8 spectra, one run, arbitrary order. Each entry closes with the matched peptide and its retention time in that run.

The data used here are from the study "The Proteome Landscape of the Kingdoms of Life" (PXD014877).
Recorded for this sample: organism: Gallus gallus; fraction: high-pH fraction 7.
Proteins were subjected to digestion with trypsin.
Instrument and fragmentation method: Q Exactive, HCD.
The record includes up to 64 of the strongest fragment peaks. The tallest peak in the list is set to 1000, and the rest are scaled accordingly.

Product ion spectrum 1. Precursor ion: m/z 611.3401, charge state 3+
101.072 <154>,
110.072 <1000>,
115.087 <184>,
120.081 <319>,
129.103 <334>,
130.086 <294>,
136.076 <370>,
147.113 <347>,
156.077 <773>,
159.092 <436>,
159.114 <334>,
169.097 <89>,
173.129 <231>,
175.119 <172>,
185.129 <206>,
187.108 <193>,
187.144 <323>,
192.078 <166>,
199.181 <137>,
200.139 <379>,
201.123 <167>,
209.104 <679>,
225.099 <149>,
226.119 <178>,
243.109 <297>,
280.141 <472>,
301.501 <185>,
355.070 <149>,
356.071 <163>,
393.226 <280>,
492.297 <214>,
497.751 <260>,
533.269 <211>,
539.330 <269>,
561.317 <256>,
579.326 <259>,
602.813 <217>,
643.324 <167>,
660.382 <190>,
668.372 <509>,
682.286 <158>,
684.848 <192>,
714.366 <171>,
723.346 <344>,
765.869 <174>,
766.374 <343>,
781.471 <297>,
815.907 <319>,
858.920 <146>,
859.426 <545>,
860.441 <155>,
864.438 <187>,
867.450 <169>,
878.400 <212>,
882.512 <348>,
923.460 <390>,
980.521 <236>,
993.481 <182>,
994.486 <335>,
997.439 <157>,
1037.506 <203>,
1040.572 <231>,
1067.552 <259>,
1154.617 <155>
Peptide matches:
1) AHAIVSVNGTTIEGHVVK (very strong)
Interpreted peaks:
147.113 → y1 +K
173.129 → y3^2 +VV
539.330 → y5 +GH
668.372 → y6 +E
882.512 → y8 +TI
1040.572 → y10 +GT
1154.617 → y11 +N
209.104 → b2 +AH
280.141 → b3 +A
393.226 → b4 +I
492.297 → b5 +V
579.326 → b6 +S
129.103 → y1-H2O
130.086 → y1-NH3
561.317 → b6-H2O
660.382 → b7-H2O
110.072 → imm. H
Retention time: 88.5 min

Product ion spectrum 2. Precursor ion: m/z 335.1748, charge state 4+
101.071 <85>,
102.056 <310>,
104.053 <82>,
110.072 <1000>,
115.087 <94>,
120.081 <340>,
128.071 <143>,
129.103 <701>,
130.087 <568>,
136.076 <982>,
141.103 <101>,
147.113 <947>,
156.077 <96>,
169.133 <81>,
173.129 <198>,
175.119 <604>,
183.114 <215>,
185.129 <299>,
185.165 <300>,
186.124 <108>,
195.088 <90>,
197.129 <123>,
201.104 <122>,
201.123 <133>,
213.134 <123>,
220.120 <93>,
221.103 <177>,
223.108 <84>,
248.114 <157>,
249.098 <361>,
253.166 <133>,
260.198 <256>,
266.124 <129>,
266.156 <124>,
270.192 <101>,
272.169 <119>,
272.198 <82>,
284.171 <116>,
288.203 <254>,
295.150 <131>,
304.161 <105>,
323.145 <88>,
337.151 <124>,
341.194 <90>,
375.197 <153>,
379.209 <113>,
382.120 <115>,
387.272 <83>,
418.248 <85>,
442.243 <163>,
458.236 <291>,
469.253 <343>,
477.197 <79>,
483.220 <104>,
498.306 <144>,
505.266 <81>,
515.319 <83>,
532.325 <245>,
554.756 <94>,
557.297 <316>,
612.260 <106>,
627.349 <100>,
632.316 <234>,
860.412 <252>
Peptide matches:
1) VIQHPMYGAGHK (very strong)
Interpreted peaks:
147.113 → y1 +K
284.171 → y2 +H
341.194 → y3 +G
469.253 → y5 +GA
632.316 → y6 +Y
860.412 → y8 +PM
129.103 → y1-H2O
130.087 → y1-NH3
554.756 → y10-NH3^2
185.165 → a2
266.124 → internal AGH
323.145 → internal GAGH
379.209 → internal IQH
101.071 → imm. Q
104.053 → imm. M
110.072 → imm. H
136.076 → imm. Y
Retention time: 32.9 min

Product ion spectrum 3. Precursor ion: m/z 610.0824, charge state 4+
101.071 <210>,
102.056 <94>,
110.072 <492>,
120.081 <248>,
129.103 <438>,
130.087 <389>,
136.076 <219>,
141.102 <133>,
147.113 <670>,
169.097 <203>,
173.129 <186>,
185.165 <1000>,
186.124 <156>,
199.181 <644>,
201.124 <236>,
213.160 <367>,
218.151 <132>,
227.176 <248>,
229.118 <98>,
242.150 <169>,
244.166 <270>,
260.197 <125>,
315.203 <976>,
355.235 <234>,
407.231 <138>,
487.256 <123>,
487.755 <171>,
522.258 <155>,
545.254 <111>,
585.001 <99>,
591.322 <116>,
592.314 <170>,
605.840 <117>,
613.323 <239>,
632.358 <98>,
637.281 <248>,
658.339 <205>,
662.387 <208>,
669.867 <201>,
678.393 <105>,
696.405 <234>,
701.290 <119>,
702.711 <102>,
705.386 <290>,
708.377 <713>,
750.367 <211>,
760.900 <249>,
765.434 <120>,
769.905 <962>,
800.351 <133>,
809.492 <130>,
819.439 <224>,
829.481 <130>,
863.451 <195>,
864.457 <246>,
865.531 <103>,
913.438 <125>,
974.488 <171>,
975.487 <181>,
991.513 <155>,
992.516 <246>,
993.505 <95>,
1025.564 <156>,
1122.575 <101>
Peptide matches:
1) LDRPLTLSEK(+57.02)IVYGHLDDPAK (strong)
Interpreted peaks:
147.113 → y1 +K
218.151 → y2 +A
315.203 → y3 +P
545.254 → y5 +DD
658.339 → y6 +L
229.118 → b2 +LD
696.405 → b6
809.492 → b7 +L
1025.564 → b9 +SE
605.840 → b10^2 +K(+57.02)
662.387 → b11^2 +I
708.377 → b18^3
129.103 → y1-H2O
130.087 → y1-NH3
678.393 → b6-H2O
201.124 → a2
102.056 → imm. E
110.072 → imm. H
136.076 → imm. Y
Retention time: 124.9 min

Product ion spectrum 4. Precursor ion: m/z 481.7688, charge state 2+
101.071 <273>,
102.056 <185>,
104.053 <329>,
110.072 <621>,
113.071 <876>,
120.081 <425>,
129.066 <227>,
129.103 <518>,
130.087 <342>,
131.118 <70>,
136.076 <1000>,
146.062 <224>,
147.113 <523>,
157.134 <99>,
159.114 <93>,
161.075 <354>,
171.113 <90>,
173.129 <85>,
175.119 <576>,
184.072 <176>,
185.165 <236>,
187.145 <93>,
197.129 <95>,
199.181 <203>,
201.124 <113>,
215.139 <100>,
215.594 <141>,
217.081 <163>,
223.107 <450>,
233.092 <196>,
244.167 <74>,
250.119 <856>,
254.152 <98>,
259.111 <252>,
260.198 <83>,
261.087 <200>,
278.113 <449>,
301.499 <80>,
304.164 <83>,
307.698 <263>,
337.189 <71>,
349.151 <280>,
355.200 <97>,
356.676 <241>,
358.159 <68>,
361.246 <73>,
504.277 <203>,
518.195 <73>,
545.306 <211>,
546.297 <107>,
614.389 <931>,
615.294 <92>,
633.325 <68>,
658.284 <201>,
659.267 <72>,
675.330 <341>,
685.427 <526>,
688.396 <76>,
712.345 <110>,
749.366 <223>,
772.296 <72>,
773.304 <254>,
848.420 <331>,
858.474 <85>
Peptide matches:
1) NYAPGVTLK (very strong)
Interpreted peaks:
147.113 → y1 +K
260.198 → y2 +L
361.246 → y3 +T
614.389 → y6 +PGV
307.698 → y6^2
685.427 → y7 +A
278.113 → b2 +NY
349.151 → b3 +A
129.103 → y1-H2O
130.087 → y1-NH3
261.087 → b2-NH3
250.119 → a2
254.152 → internal PGV
355.200 → internal PGVT
136.076 → imm. Y
Retention time: 72.1 min

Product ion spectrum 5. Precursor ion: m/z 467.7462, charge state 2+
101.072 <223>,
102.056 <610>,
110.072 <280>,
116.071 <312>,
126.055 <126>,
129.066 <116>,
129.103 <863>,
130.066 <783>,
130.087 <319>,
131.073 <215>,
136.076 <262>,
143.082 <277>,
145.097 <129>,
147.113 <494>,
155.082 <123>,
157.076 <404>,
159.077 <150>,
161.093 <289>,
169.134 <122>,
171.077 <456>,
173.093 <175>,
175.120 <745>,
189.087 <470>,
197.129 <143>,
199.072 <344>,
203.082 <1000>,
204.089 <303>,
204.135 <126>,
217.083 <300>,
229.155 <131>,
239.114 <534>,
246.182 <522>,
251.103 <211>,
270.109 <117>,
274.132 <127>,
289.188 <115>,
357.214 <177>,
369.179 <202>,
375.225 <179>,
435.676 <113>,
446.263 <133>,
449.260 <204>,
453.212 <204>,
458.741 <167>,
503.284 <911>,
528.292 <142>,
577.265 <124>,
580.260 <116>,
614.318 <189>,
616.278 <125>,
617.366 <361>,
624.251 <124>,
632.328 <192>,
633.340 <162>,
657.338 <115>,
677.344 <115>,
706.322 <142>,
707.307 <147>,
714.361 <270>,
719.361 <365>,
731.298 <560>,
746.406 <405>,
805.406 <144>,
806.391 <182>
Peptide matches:
1) KSSEQEVK (very strong)
Interpreted peaks:
147.113 → y1 +K
246.182 → y2 +V
375.225 → y3 +E
503.284 → y4 +Q
632.328 → y5 +E
719.361 → y6 +S
806.391 → y7 +S
129.103 → y1-H2O
130.087 → y1-NH3
229.155 → y2-NH3
357.214 → y3-H2O
614.318 → y5-H2O
458.741 → precursor-H2O^2
101.072 → imm. Q
102.056 → imm. E
Retention time: 27.5 min

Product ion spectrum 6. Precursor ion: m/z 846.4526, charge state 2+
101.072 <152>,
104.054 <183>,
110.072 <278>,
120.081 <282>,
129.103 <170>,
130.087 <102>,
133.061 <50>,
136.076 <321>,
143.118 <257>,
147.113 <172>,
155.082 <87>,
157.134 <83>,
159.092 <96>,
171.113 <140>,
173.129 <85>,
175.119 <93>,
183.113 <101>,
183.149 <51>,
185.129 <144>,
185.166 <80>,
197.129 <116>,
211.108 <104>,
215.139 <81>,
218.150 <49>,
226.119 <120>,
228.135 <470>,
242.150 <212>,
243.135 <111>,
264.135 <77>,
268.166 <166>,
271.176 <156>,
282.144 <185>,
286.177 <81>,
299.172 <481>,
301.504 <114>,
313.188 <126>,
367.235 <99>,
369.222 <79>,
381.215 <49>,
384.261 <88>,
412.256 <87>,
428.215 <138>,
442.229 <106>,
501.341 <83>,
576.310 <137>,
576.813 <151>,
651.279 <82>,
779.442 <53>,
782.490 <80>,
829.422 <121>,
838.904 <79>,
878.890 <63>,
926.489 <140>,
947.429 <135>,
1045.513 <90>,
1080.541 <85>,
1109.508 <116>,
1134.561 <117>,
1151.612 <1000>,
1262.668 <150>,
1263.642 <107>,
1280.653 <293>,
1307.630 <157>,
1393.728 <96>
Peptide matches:
1) AVGAIEPQFYDQLIK (very strong)
Interpreted peaks:
147.113 → y1 +K
501.341 → y4 +QLI
1151.612 → y9
576.310 → y9^2
1280.653 → y10 +E
1393.728 → y11 +I
171.113 → b2 +AV
228.135 → b3 +G
299.172 → b4 +A
412.256 → b5 +I
129.103 → y1-H2O
130.087 → y1-NH3
143.118 → a2
271.176 → a4
384.261 → a5
157.134 → internal AI-CO
185.129 → internal AI
215.139 → internal IE-CO
226.119 → internal PQ
242.150 → internal QL
243.135 → internal IE
651.279 → internal PQFYD
101.072 → imm. Q
120.081 → imm. F
136.076 → imm. Y
576.813 → y9^2 M+1
Retention time: 159.6 min

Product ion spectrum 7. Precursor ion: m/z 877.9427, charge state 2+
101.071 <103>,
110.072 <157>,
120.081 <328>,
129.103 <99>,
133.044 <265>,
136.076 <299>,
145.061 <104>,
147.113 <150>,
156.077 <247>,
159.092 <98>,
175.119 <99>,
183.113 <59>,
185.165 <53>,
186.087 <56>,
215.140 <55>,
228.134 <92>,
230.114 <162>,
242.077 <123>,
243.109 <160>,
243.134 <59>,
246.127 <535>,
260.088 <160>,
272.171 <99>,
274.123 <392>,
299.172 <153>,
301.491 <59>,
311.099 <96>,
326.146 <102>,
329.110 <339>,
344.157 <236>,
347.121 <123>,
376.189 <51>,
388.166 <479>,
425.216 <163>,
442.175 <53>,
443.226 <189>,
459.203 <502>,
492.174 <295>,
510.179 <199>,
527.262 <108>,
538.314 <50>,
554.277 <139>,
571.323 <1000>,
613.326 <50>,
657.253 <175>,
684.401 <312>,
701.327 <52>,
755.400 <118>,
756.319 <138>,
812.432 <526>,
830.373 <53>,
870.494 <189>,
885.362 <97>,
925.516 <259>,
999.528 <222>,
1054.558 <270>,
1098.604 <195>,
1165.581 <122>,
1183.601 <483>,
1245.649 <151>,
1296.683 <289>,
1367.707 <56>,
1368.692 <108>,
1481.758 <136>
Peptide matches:
1) C(+57.02)LNALEELGALQVTSH (very strong)
Interpreted peaks:
156.077 → y1 +H
243.109 → y2 +S
344.157 → y3 +T
443.226 → y4 +V
755.400 → y7 +ALQ
812.432 → y8 +G
925.516 → y9 +L
1054.558 → y10 +E
1183.601 → y11 +E
1296.683 → y12 +L
1367.707 → y13 +A
1481.758 → y14 +N
274.123 → b2 +C(+57.02)L
388.166 → b3 +N
459.203 → b4 +A
701.327 → b6 +LE
830.373 → b7 +E
326.146 → y3-H2O
425.216 → y4-H2O
1165.581 → y11-H2O
442.175 → b4-NH3
554.277 → b5-H2O
133.044 → a1
246.127 → a2
186.087 → internal NA
215.140 → internal LE-CO
228.134 → internal LN
243.134 → internal LE
299.172 → internal LNA
101.071 → imm. Q
110.072 → imm. H
Retention time: 172.2 min

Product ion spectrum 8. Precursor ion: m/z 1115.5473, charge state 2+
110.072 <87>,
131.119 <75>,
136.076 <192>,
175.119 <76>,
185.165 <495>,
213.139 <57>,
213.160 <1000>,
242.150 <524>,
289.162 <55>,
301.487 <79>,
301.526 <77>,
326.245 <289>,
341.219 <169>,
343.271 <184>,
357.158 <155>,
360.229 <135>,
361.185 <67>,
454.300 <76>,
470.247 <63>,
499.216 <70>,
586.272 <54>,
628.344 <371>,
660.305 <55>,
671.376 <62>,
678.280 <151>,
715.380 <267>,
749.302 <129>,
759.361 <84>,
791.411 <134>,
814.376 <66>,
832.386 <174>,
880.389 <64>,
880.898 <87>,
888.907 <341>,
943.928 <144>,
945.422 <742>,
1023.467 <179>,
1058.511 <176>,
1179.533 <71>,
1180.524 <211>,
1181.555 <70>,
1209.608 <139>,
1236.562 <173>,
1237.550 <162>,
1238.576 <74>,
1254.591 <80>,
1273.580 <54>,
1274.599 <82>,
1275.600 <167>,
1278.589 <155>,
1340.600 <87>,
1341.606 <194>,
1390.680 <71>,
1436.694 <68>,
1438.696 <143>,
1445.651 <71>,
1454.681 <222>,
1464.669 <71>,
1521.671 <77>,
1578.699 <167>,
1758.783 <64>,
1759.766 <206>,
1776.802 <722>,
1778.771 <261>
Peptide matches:
1) LVIQPTGGGEGYLPVAHTC(+57.02)FN (very strong)
Interpreted peaks:
749.302 → y6
945.422 → y8 +PV
1058.511 → y9 +L
1278.589 → y11 +GY
1464.669 → y13 +GE
1521.671 → y14 +G
1578.699 → y15 +G
1776.802 → y17 +PT
888.907 → y17^2
213.160 → b2 +LV
326.245 → b3 +I
454.300 → b4 +Q
1758.783 → y17-H2O
1759.766 → y17-NH3
880.389 → y17-NH3^2
943.928 → y18-H2O^2
185.165 → a2
242.150 → internal IQ
341.219 → internal VIQ
499.216 → internal PTGGGE
110.072 → imm. H
136.076 → imm. Y
880.898 → y17-NH3^2 M+1
Retention time: 151.4 min